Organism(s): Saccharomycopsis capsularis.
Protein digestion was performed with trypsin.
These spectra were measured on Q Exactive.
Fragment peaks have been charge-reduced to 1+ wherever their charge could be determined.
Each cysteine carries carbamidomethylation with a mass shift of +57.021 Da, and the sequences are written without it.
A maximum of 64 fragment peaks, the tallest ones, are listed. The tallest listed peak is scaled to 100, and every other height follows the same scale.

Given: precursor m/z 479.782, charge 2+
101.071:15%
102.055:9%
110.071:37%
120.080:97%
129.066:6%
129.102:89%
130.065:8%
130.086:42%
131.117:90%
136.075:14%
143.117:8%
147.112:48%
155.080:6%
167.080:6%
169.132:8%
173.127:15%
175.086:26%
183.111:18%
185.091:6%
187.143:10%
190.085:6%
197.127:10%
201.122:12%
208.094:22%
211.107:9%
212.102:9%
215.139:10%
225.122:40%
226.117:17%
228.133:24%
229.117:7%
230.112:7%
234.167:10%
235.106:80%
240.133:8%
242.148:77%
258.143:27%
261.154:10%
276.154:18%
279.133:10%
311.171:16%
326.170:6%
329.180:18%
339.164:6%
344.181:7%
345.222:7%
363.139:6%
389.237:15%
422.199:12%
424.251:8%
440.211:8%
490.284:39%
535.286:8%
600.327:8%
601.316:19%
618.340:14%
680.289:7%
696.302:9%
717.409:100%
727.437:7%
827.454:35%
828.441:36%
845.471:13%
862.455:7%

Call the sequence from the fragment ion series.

With m/z 479.782 and charge 2+, the precursor has a neutral mass of 957.549 Da.

Here is the y series, read from the C-terminus and starting from water plus a proton (19.018):
y1 147.112: +128.094 = K
y2 276.154: +129.042 = E
y3 389.237: +113.083 = L/I
y4 490.284: +101.047 = T
y5 618.340: +128.056 = Q
y6 717.409: +99.069 = V
y7 845.471: +128.062 = Q
Difference between MH+ and the last y ion: 113.09 = L/I

The peptide LQVQTLEK is the match, with a theoretical mass of 957.549 Da. The masses do not tell L from I, so that choice is not read from the ladders.

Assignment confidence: 99%
Interpreted peaks:
y6 717.41
y1-H2O 129.10
b2 242.15
y1 147.11
y1-NH3 130.09
b2-NH3 225.12
y4 490.28
y7-NH3 828.44
y7-H2O 827.45
y2-H2O 258.14
y5-NH3 601.32
int. VQT 329.18
y2 276.15
int. VQT-H2O 311.17
y3 389.24
Q immonium 101.07
y5 618.34
y7 845.47
E immonium 102.06
y5-H2O 600.33
int. TLE 344.18
int. TLE-H2O 326.17